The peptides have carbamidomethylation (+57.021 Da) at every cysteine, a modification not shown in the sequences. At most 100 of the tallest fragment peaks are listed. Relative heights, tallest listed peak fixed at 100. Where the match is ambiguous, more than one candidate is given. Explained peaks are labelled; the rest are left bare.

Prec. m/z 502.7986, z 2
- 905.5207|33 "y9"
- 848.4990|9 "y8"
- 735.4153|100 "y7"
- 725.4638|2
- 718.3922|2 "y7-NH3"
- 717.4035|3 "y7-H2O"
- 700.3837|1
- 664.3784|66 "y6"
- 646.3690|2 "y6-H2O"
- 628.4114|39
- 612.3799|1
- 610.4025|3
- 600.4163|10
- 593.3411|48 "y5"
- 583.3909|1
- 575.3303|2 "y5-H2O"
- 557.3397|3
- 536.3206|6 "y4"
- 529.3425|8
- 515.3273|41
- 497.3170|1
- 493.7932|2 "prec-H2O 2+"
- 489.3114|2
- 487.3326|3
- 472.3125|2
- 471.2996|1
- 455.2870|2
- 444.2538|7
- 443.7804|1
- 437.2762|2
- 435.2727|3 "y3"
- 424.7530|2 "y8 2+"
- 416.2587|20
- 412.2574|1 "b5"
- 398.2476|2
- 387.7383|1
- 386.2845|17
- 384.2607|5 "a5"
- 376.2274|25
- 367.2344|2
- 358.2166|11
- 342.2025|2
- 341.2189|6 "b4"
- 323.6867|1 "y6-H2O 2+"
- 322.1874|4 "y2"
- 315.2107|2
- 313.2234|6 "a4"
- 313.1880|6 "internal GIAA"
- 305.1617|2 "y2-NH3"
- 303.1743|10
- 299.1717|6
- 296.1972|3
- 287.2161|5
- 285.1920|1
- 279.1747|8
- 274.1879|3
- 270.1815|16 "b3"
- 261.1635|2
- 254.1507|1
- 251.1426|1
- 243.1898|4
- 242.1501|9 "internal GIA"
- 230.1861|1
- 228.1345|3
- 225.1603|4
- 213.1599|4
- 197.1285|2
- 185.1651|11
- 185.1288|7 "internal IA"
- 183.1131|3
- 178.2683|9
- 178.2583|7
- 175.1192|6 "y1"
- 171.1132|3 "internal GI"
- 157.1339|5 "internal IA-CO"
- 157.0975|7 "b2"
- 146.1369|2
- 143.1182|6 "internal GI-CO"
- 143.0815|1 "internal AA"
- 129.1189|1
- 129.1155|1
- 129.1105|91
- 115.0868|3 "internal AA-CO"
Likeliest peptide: VGIAAGTIFR (firm)
Modifications: none | Chemical formula: C46H77N13O12 | Calculated monoisotopic mass: 1003.5815 Da | Mass error: +1.2 ppm | Intensity explained: 48% | Bonds covered: 9 of 9 | Species: Rhizobium etli | Observed mass: 1003.583 Da | Stretches of unproven order: none

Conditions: The sample comes from Rhizobium etli CFN 42. Sample conditions: strain: CFN42; material: free-living cells; setting: free-living culture; time: 6 h growth; medium: minimal medium with ammonium chloride and succinate. The proteins were cleaved with trypsin. Measured on LTQ (HCD).